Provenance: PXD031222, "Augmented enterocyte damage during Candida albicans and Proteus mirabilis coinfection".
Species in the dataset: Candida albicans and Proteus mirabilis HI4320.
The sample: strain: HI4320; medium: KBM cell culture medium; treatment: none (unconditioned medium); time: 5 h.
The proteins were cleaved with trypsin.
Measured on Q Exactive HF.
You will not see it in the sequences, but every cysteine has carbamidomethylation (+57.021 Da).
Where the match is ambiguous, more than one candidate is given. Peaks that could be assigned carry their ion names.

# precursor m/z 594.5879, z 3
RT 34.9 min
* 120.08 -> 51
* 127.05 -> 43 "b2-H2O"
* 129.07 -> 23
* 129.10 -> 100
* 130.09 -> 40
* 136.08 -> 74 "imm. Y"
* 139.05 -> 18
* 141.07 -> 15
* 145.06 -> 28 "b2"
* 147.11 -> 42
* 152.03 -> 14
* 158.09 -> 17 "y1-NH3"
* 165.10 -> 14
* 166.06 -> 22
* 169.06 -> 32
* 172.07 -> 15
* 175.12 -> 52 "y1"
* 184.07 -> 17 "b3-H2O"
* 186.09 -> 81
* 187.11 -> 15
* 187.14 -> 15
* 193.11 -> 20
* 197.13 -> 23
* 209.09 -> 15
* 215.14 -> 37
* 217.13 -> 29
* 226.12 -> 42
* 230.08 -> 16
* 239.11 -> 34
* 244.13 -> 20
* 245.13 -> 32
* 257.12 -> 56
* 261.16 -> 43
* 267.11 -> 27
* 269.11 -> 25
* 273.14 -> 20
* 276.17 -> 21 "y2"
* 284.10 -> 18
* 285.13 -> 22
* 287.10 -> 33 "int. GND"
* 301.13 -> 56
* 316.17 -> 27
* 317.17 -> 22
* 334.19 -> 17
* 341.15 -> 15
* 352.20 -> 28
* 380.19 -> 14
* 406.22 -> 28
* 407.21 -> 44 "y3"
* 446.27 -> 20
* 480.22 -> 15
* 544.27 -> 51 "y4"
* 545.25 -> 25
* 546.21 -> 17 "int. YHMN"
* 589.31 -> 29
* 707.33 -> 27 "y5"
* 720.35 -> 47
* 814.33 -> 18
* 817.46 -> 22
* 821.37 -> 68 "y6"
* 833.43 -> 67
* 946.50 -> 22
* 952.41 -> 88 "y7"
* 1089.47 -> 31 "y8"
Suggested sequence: GSGNDVYHMNYHMTR (prob. 99%)
PTMs: none
Calculated monoisotopic mass: 1780.7410 Da
Share of listed intensity explained: 30%
Cleavages seen: 9 of 14
Organism: Proteus mirabilis
Measured neutral mass: 1780.742 Da